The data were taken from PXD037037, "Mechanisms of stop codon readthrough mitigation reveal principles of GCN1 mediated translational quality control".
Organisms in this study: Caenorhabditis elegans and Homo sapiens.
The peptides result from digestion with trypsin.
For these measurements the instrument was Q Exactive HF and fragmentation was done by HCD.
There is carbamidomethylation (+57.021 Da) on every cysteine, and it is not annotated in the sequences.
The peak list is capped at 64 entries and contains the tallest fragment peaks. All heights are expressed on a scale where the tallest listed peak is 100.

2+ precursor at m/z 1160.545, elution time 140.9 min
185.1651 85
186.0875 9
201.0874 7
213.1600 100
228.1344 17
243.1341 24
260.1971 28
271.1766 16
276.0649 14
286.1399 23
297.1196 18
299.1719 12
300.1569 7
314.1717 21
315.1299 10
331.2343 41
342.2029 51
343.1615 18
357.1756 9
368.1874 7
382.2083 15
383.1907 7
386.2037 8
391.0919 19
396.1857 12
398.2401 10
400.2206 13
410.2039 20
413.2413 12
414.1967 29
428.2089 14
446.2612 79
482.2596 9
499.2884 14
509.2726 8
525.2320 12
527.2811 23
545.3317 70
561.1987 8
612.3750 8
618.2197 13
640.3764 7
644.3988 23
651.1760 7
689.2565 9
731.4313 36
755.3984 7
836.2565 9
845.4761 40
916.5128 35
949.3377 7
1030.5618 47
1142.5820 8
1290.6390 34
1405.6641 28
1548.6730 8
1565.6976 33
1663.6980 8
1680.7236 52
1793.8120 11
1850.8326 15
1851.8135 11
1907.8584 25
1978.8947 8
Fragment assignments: 260.1971 y2+ +LK, 331.2343 y3+ +A, 446.2612 y4+ +D, 545.3317 y5+ +V, 644.3988 y6+ +V, 731.4313 y7+ +S, 845.4761 y8+ +N, 916.5128 y9+ +A, 1030.5618 y10+ +N, 1290.6390 y12+ +ME, 1405.6641 y13+ +D, 1565.6976 y14+ +C, 1680.7236 y15+ +D, 1793.8120 y16+ +L, 1850.8326 y17+ +G, 1907.8584 y18+ +G, 1978.8947 y19+ +A, 213.1600 b2+ +VL, 342.2029 b3+ +E, 413.2413 b4+ +A, 527.2811 b6+ +GG, 755.3984 b8+ +LD, 1142.5820 y11-NH3+, 1548.6730 y14-NH3+, 1663.6980 y15-NH3+, 509.2726 b6-H2O+, 185.1651 a2+, 499.2884 a6+, 186.0875 internal NA, 201.0874 internal EA, 228.1344 internal GGL, 243.1341 internal LE, 276.0649 internal DC, 286.1399 internal GLD, 297.1196 internal ENA-H2O, 299.1719 internal AGGL, 300.1569 internal DAL, 314.1717 internal LEA, 315.1299 internal ENA, 343.1615 internal GGLD, 391.0919 internal DCD, 400.2206 internal NSVV
Interpretation: VLEAGGLDCDMENANSVVDALK
Confidence: 99%
Lower-ranked matches: -
Mods: only the fixed ones
Share of listed intensity explained: 82%
Measured neutral mass: 2319.075 Da
Stretches of unproven order: V1-L2, M11-E12, L21-K22